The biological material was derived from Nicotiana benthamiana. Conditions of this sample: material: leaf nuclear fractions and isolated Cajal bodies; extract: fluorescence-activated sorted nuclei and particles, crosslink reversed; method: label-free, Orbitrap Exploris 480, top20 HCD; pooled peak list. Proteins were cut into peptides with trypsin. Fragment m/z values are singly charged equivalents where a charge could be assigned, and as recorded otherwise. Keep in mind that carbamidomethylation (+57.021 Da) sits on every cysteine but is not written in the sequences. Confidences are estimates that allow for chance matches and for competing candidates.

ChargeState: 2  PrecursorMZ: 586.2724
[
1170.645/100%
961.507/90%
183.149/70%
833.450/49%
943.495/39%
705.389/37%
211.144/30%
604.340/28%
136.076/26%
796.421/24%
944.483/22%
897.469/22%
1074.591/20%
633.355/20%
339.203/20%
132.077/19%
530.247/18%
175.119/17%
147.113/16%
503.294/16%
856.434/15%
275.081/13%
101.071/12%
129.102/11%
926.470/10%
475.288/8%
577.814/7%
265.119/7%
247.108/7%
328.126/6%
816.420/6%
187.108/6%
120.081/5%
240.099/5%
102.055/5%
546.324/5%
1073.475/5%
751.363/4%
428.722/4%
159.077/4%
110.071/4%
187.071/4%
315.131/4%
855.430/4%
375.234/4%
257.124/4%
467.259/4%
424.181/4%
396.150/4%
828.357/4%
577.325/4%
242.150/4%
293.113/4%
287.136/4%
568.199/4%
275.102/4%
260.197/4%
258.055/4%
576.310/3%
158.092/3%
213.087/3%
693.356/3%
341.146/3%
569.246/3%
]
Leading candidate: NCTYSASQIK, confident
Molecular formula: C48H78N14O18S; Mass error: -3.1 ppm; Bonds covered: 7 of 9; Precursor neutral mass: 1170.530 Da; Stretches of unproven order: N1-C2, S7-Q8
Interpreted peaks: immonium Y at 136.08, y7 at 796.42, y8 at 897.47, y6 at 633.36, y1 at 147.11, b2 at 275.08, immonium Q at 101.07, y1-H2O at 129.10, y4 at 475.29, y5 at 546.32, y2 at 260.20, b2-NH3 at 258.06